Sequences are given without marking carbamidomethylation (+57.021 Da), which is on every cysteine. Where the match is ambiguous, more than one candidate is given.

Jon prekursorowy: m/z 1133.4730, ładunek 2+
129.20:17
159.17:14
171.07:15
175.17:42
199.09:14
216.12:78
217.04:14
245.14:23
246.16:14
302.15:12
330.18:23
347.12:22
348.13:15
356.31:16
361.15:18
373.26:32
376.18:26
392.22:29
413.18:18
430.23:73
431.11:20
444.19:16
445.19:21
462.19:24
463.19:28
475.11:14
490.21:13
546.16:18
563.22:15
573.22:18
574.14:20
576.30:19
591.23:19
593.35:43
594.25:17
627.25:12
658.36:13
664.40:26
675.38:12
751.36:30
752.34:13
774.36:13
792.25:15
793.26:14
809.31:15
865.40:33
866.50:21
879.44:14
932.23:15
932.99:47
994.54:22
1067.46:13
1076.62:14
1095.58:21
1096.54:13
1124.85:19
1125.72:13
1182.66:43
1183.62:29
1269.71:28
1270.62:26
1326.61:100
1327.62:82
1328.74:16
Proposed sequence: TNMDEFAMGSSTENSAYGPTR
Match confidence: secure, 99%
Not ruled out: none
PTMs: none
Molecular formula: C92H140N26O37S2
Mass error: +0.0 ppm
Matched intensity: 67%
Cleavages seen: 17 of 20
Organism: Mycolicibacterium smegmatis
Measured neutral mass: 2264.931 Da
Residues whose order the peaks leave open: T1-N2, F6-A7, P19-T20
Labelled peaks:
* 175.17 = y1
* 373.26 = y3
* 430.23 = y4
* 593.35 = y5
* 664.40 = y6
* 751.36 = y7
* 865.40 = y8
* 994.54 = y9
* 1095.58 = y10
* 1182.66 = y11
* 1269.71 = y12
* 1326.61 = y13
* 216.12 = b2
* 347.12 = b3
* 462.19 = b4
* 591.23 = b5
* 809.31 = b7
* 576.30 = y5-NH3
* 199.09 = b2-NH3
* 330.18 = b3-NH3
* 444.19 = b4-H2O
* 445.19 = b4-NH3
* 573.22 = b5-H2O
* 574.14 = b5-NH3
* 792.25 = b7-NH3
* 1067.46 = b10-NH3
* 563.22 = a5
* 431.11 = y4 iso1
* 594.25 = y5 iso1
* 752.34 = y7 iso1
* 866.50 = y8 iso1
* 1096.54 = y10 iso1
* 1183.62 = y11 iso1
* 1270.62 = y12 iso1
* 1327.62 = y13 iso1

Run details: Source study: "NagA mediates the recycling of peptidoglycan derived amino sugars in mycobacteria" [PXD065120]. Source organism: Mycolicibacterium smegmatis. Sample conditions: material: whole cells; medium: Middlebrook 7H9; time: mid-exponential phase (OD600 0.8); genotype: wild type. Enzyme: trypsin. For these measurements the instrument was Orbitrap Fusion. Low-resolution MS/MS; allow 0.5 m/z on fragment masses.